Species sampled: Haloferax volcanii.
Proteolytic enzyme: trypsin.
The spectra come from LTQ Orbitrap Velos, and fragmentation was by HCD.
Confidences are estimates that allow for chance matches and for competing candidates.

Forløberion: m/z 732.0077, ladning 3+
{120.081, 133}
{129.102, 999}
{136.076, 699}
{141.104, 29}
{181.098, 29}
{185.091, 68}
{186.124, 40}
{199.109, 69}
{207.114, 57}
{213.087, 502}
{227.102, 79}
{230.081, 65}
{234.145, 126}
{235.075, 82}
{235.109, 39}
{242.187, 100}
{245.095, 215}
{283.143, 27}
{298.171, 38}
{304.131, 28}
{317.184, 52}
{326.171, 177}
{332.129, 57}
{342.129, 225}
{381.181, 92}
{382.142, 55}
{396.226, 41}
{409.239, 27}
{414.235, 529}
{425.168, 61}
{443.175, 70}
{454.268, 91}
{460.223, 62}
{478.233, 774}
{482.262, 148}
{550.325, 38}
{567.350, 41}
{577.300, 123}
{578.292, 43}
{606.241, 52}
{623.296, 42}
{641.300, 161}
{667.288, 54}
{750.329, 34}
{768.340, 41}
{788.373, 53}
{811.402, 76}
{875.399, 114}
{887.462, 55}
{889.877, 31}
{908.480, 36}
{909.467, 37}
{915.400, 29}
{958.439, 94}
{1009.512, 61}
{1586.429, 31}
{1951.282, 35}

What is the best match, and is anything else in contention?
LKPDIPEDTYM[Oxidation]SFYPM[Oxidation]SK [very strong, 99%]

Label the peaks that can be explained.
{"y2": 234.145, "y3": 381.181, "y4": 478.233, "y5": 641.300, "y6": 788.373, "y7": 875.399, "b2": 242.187, "b4": 454.268, "b5": 567.350, "b8": 908.480, "b9": 1009.512, "y1-H2O": 129.102, "y3-CH4SO": 317.184, "y4-CH4SO": 414.235, "y4-H2O": 460.223, "y5-CH4SO": 577.300, "y5-H2O": 623.296, "y7-CH4SO": 811.402, "y8-CH4SO": 958.439, "b5-NH3": 550.325, "b10-NH3++": 578.292, "int. PDI": 326.171, "int. PM[Oxidation]S": 332.129, "int. PED": 342.129, "int. M[Oxidation]SF": 382.142, "int. PEDT": 443.175, "int. PEDTY": 606.241, "imm F": 120.081, "imm Y": 136.076}

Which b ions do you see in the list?
b2, b4, b5, b8 and b9.

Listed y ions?
y2, y3, y4, y5, y6 and y7.